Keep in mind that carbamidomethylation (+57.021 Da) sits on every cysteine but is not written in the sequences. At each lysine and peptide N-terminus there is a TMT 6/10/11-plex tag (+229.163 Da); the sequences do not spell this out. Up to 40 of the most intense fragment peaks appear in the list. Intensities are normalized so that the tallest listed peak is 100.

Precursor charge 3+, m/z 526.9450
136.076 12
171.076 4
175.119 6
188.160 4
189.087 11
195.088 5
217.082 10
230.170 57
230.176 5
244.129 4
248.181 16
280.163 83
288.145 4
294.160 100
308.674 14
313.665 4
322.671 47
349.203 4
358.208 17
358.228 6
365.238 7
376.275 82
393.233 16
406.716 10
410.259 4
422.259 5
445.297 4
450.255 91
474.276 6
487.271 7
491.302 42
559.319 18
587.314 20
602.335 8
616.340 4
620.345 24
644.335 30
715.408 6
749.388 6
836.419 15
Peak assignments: 136.076 = immonium Y, 189.087 = int SE-28, 195.088 = int GH, 217.082 = int SE, 230.170 = cleaved tag, 244.129 = int GVS, 294.160 = b3^2+, 313.665 = b4-18^2+, 322.671 = b4^2+, 365.238 = a1, 376.275 = y1, 393.233 = b1, 406.716 = b6-18^2+, 422.259 = a2, 450.255 = b2, 474.276 = y2-17, 491.302 = y2, 559.319 = a3, 587.314 = b3, 602.335 = y3-18, 616.340 = a4, 620.345 = y3, 644.335 = b4, 749.388 = y4, 836.419 = y5
Suggested sequence: YGHGVSEEDK [99%]
PTMs: only the fixed ones
Calculated mass: 1577.8091 Da
Error: +2.6 ppm
Intensity explained: 77%
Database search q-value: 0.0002
Residues the ladder does not order: none

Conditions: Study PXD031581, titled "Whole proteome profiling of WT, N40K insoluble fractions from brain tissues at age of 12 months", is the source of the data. The sample was taken from Mus musculus. Conditions of this sample: run type: fraction series; material: hippocampus; time: 12 months of age; extract: RIPA-insoluble fraction (8 M urea, 2% SDS); tmt mix: wild type and N40K transgenic; fraction: 28. Cleavage enzyme: trypsin. Instrument: Q Exactive HF, HCD.